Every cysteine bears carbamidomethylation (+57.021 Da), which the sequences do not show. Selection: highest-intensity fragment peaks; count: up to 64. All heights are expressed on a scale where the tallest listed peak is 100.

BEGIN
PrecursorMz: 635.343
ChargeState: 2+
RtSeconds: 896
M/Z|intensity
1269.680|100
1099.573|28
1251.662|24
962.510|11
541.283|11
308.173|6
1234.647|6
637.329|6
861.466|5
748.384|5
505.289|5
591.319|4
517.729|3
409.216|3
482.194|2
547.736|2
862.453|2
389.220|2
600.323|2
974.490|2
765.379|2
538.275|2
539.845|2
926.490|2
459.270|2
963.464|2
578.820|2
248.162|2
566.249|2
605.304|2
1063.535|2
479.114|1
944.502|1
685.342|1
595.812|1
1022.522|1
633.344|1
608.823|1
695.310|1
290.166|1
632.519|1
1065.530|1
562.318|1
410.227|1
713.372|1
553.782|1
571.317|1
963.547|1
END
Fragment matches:
248.162	y2
505.289	y5
562.318	y6
633.344	y7
748.384	y8
861.466	y9
962.510	y10
1099.573	y11
308.173	b3
409.216	b4
637.329	b6
765.379	b8
1022.522	b11
944.502	y10-H2O
541.283	y11-H2O^2
591.319	y12-NH3^2
290.166	b3-H2O
1269.680	p
Candidate peptides:
1. AVHTLDAGVGTTK 99%
Modified residues: none
Calculated mass: 1268.6725 Da
Intensity explained: 72%
Bond coverage: 8 of 12
Protein: TonB dependent receptor (CCNA_02743, A0A0H3C9W4)
Residues: 324-336
Cleavage: one end was not made by the enzyme
Stretches of unproven order: A1-V2, V9-T11, T12-K13

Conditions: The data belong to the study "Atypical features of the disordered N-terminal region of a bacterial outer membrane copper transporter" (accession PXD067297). Species: Caulobacter vibrioides NA1000. The sample: strain: NA1000; medium: PYE. Digestion protease: trypsin. Analysis was carried out on timsTOF Pro.